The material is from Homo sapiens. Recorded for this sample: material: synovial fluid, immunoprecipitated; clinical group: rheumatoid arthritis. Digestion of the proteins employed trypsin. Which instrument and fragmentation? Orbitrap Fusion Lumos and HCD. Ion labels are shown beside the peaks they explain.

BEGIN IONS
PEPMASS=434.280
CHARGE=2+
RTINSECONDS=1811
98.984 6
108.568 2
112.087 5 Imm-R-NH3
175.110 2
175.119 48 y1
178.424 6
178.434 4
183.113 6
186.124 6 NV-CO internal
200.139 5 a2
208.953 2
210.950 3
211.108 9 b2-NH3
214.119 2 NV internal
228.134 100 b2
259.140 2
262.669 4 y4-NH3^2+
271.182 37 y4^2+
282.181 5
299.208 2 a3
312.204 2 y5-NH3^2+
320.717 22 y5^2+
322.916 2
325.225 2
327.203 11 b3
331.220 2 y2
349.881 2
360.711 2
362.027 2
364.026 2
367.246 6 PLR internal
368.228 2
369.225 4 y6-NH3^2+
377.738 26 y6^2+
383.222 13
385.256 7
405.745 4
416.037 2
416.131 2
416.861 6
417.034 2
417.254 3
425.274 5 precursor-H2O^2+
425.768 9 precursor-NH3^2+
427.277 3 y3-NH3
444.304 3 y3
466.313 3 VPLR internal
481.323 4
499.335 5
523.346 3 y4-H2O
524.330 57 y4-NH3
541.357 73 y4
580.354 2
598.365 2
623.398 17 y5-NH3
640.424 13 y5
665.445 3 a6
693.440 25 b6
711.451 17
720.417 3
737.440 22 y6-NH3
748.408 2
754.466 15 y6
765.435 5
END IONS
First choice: INVPLRR
Certainty: 99%
Chemical formula: C38H70N14O9; Backbone bonds with an ion: 6 of 6; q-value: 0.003; Protein: Complement C1q subcomponent subunit B (C1QB, P02746); Position in protein: 130-136; Species: Homo sapiens; Specificity: one end was not made by the enzyme; Order taken from the database: none